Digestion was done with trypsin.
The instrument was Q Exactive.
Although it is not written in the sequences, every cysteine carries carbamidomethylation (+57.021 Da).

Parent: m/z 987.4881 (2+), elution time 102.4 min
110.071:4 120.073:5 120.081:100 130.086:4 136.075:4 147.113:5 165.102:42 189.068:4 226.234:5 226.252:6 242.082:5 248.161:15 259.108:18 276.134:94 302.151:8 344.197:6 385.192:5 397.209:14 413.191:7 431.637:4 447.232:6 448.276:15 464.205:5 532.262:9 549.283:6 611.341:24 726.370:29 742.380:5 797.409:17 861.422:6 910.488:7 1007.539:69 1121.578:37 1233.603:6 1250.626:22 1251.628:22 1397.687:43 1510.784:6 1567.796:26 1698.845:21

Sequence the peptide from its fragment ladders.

The precursor ion (m/z 987.4881, charge 2+) has a neutral mass of 1972.962 Da.

y ladder (C-terminus first), start = water + proton (19.018):
y1 147.113: +128.095 = K
y2 248.161: +101.048 = T
y4 448.276: +200.115 = a gap consistent with L/I + S, or T + V
y5 611.341: +163.065 = Y
y6 726.370: +115.029 = D
y7 797.409: +71.039 = A
y8 910.488: +113.079 = L/I
y9 1007.539: +97.051 = P
y10 1121.578: +114.039 = N
y11 1250.626: +129.048 = E
y12 1397.687: +147.061 = F
y13 1510.784: +113.097 = L/I
y14 1567.796: +57.012 = G
y15 1698.845: +131.049 = M
Mass difference, last y ion to MH+: 275.12 = a gap consistent with F + Q, or K + M(+15.99)

So far the sequence reads [275.12]MGLFENPLADY[200.115]TK, with masses in place of the unread parts. Any L could be I.

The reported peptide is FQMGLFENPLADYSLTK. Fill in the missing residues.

The gap of 275.12 is FQ, calculated 275.127.
The gap of 200.115 is SL, calculated 200.116.
Peptide mass: 1972.960 Da (calculated).

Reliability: very strong
What each peak is: 120.08 = immonium F, 130.09 = y1-17, 136.08 = immonium Y, 147.11 = y1, 189.07 = internal-MG, 248.16 = y2, 259.11 = b2-17, 276.13 = b2, 302.15 = internal-MGL, 397.21 = internal-PLAD, 447.23 = y8-17(2+), 448.28 = y4, 611.34 = y5, 726.37 = y6, 797.41 = y7, 910.49 = y8, 1007.54 = y9, 1121.58 = y10, 1233.60 = y11-17, 1250.63 = y11, 1251.63 = y11 iso1, 1397.69 = y12, 1510.78 = y13, 1567.80 = y14, 1698.85 = y15